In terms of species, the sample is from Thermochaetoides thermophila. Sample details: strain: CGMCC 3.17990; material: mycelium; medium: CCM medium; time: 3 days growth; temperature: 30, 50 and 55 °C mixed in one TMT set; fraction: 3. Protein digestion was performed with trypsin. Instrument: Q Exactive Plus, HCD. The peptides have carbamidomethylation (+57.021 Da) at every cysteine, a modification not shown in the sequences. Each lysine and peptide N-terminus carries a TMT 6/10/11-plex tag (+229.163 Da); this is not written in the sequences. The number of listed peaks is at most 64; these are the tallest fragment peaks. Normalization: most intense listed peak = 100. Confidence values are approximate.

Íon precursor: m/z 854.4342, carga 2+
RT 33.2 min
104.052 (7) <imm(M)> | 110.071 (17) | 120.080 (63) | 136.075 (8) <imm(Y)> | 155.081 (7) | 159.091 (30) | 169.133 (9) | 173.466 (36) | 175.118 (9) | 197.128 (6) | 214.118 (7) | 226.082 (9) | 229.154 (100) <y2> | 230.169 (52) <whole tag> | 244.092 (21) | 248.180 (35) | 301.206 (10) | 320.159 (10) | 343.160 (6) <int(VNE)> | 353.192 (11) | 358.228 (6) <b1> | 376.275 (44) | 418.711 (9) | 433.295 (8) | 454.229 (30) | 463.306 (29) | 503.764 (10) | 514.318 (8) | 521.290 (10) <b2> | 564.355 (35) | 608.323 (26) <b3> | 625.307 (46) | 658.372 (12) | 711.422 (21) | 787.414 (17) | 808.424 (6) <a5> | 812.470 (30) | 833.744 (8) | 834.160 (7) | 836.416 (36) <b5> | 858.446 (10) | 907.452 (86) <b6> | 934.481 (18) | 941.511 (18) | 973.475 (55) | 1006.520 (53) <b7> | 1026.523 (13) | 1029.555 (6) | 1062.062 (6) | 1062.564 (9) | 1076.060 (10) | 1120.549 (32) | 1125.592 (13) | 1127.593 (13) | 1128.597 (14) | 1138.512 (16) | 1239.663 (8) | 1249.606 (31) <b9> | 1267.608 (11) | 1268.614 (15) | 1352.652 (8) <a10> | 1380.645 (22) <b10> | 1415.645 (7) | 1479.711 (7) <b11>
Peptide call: QYSPMAVNEMVPL
Conf.: 99%
Modified residues: only the fixed ones | Formula: C73[13C]4H123N16[15N]O22S2 | Precursor error: -2.1 ppm | Protein: ATP synthase subunit alpha (CTHT_0073120, G0SHR7) | Protein positions: 473-485 | Species: Chaetomium thermophilum | Measured neutral mass: 1706.854 Da | Peptide ends: one end was not made by the enzyme